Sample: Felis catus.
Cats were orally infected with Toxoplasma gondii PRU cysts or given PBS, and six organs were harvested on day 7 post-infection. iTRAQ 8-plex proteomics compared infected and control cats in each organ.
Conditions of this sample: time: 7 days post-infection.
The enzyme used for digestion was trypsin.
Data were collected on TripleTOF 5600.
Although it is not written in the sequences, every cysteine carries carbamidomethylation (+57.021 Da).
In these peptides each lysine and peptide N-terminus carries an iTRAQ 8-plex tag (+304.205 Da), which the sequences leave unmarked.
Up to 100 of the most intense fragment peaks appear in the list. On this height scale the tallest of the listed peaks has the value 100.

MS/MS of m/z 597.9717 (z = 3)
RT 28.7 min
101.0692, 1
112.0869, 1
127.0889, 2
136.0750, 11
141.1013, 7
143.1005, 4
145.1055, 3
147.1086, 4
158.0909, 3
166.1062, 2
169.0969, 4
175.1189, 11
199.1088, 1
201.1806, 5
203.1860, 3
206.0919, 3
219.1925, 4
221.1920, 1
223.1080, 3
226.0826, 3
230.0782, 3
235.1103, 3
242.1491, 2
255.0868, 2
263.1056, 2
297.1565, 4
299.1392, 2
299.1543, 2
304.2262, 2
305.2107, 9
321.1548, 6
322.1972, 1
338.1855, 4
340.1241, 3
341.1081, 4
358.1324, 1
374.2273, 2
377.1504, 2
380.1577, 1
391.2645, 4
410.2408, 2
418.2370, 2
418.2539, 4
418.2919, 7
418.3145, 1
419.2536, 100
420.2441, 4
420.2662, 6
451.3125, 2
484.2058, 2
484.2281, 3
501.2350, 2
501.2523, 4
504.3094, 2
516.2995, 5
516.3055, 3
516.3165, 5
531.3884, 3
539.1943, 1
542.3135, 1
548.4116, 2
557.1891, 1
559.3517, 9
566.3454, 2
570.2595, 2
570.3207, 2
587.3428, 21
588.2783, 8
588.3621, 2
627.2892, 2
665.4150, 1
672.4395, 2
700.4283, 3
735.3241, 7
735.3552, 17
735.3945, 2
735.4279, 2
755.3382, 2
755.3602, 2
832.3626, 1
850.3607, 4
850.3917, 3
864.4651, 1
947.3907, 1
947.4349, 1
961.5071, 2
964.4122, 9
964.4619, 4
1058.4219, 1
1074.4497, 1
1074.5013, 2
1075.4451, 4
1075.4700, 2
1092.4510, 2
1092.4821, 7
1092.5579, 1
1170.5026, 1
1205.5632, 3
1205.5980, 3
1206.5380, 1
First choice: NPAIQNDFSYYR (99%)
Modified residues: only the fixed ones
Theoretical neutral mass: 1790.8895 Da
Mass error: +2.1 ppm
Cleavages seen: 11 of 11
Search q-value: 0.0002
Precursor neutral mass: 1790.893 Da
Residues the ladder does not order: none
Fragment ions:
- 419.2536: b1
- 587.3428: b3
- 735.3552: y5
- 175.1189: y1
- 136.0750: Imm-Y
- 305.2107: tag ion
- 559.3517: a3
- 964.4122: y7
- 588.2783: y4
- 1092.4821: y8
- 141.1013: int. PA-28
- 321.1548: y2-17
- 391.2645: a1
- 338.1855: y2
- 169.0969: int. PA
- 1075.4451: y8-17
- 501.2523: y3
- 850.3607: y6
- 700.4283: b4
- 1205.5632: y9
- 516.3055: b2
- 484.2281: y3-17
- 158.0909: y1-17
- 230.0782: int. ND
- 570.3207: b3-17
- 410.2408: int. PAIQ
- 242.1491: int. IQ
- 570.2595: y4-18
- 832.3626: y6-18
- 947.3907: y7-17
- 1074.4497: y8-18
- 112.0869: Imm-R-17